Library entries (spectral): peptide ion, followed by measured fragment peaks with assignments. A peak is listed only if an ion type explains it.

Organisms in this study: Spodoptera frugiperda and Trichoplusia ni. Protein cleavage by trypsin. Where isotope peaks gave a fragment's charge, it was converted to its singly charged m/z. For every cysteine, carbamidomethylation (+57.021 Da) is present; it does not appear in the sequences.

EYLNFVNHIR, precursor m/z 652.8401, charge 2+
120.080 9 imm(F)
136.076 28 imm(Y)
175.120 12 y(1)
265.118 81 a(2)
275.104 10 b(2)-H2O
288.204 12 y(2)
293.112 41 b(2)
425.260 10 y(3)
450.241 8 y(7)^2
539.308 68 y(4)
588.317 7 y(9)^2
638.375 76 y(5)
649.300 8 b(5)-H2O
785.442 87 y(6)
882.455 21 y(7)-NH3
995.541 8 y(8)-NH3
1012.567 100 y(8)
Probability correct: 99%

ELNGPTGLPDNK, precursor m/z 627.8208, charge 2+
129.103 8 y(1)-H2O
215.140 39 a(2)
225.124 5 b(2)-H2O
243.135 7 b(2)
244.129 27 y(2)-NH3
261.155 22 y(2)
339.166 7 b(3)-H2O
396.192 5 b(4)-H2O
456.209 7 y(4)-NH3
473.235 100 y(4)
619.302 9 precursor-NH3^2
643.339 17 y(6)
841.446 20 y(8)
898.450 10 y(9)
977.456 7 b(10)-NH3
1012.510 19 y(10)
Probability correct: 99%

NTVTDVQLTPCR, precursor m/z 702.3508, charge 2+
173.129 4 int(TV-CO)
175.119 5 y(1)
188.103 12 a(2)
198.088 13 b(2)-H2O
201.123 4 int(TV)
216.098 25 b(2)
228.135 1 int(VQ)
242.151 1 int(QL)
297.156 14 b(3)-H2O
298.141 4 b(3)-NH3
315.168 7 b(3)
316.150 2 int(VTD)
399.188 1 b(4)-NH3
415.177 8 y(3)-NH3
416.217 2 b(4)
432.203 34 y(3)
513.233 4 b(5)-H2O
531.239 4 b(5)
533.251 22 y(4)
612.295 2 b(6)-H2O
646.338 18 y(5)
756.379 2 y(6)-H2O
774.393 38 y(6)
873.464 33 y(7)
988.488 34 y(8)
1089.537 100 y(9)
1188.607 38 y(10)
Probability correct: 99%

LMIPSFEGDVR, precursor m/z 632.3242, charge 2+
175.119 2 y(1)
185.092 2 int(PS)
217.137 19 a(2)
245.132 26 b(2)
274.188 16 y(2)
446.236 2 y(4)
575.282 2 y(5)
722.349 6 y(6)
809.376 12 y(7)
906.432 100 y(8)
1019.518 10 y(9)
Probability correct: 99%

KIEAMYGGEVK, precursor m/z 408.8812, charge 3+
129.102 21 y(1)-H2O
130.087 14 y(1)-NH3
136.076 100 imm(Y)
147.113 31 y(1)
214.192 4 a(2)
244.093 24 int(GGE)
246.181 23 y(2)
314.173 5 int(IEA)
343.161 7 int(GGEV)
357.215 5 y(3)-H2O
371.230 4 b(3)
375.224 37 y(3)
407.156 8 int(YGGE)
414.272 10 a(4)
432.246 14 y(4)
442.266 33 b(4)
489.267 72 y(5)
545.312 11 a(5)
573.307 28 b(5)
652.331 33 y(6)
Probability correct: 98%